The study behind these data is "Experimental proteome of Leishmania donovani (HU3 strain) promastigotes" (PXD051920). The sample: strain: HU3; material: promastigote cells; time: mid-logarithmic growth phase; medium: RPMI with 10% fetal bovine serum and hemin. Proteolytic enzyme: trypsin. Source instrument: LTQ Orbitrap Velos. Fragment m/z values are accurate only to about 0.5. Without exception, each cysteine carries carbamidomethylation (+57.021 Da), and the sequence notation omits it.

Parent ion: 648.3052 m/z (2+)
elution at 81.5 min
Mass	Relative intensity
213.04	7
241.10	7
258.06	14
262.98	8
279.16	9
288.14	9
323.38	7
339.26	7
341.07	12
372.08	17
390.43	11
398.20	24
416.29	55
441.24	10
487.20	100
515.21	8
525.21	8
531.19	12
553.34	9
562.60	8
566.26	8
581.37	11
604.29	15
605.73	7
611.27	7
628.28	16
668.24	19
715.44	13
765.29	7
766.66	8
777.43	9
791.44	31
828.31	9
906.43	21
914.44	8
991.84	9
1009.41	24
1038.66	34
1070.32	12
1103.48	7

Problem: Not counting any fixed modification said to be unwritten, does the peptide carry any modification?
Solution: Yes, report oxidation on M3.

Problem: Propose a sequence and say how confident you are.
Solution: ELM(ox)DYPDQIR
Probability correct: 0.99
Not ruled out: n/a

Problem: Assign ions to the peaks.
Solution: {"288.14": "y2", "416.29": "y3", "531.19": "y4", "628.28": "y5", "791.44": "y6", "906.43": "y7", "668.24": "b5", "765.29": "b6", "398.20": "y3-H2O", "611.27": "y5-NH3", "372.08": "b3-H2O", "487.20": "b4-H2O", "1103.48": "b9-H2O"}

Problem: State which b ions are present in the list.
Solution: b5 and b6.

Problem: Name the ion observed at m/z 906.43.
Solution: At m/z 906.43: y7, corresponding to the last 7 residues (DYPDQIR), charge 1+.

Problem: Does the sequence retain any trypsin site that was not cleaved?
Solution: Count: 0.